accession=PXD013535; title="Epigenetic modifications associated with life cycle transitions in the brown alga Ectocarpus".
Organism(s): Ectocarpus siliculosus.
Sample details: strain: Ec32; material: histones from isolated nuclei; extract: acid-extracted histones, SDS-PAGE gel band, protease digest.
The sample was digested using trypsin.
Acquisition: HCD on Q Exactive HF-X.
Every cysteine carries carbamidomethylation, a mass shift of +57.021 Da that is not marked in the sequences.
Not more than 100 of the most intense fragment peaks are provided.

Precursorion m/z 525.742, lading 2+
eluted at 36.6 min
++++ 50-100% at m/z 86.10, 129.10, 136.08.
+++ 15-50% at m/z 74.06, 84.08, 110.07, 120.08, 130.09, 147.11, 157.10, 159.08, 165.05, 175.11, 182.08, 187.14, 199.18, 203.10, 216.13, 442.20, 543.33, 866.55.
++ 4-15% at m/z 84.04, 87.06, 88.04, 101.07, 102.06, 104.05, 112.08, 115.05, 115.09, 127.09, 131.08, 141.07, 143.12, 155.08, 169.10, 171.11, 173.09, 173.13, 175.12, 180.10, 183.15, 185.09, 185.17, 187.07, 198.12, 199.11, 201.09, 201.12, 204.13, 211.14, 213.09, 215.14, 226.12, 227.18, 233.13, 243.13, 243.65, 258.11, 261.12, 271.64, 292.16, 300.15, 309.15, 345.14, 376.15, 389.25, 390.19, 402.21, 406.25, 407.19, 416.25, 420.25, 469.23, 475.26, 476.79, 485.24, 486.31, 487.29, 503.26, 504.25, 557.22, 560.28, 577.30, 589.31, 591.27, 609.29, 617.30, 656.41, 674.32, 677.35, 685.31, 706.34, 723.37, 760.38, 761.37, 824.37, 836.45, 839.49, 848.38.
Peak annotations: y1 +Y 182.08, y2 +Y 345.14, y3 +P 442.20, y4 +D 557.22, y5 +K 685.31, y6 +Y 848.38, b2 +TT 203.10, b5 +YKD 609.29, b6 +P 706.34, b2-18 185.09, b5-18 591.27, a1 74.06, a2 175.11, int. DPY 376.15, int. YKD 407.19, int. YKDP 504.25, imm. K-17 84.08, imm. D 88.04, imm. Y 136.08
Putative peptide: TTYKDPYY (confidence 0.99)
Formula: C50H67N9O16
Probable co-eluting peptide: RTSGTGGGSDAASKPLLGPITR (4+, m/z 525.54): y1 175.12, y3 389.25, b4 402.21, y4 486.31, b5 503.26, y5 543.33, b6 560.28, b7 617.30, b8 674.32, y8 866.55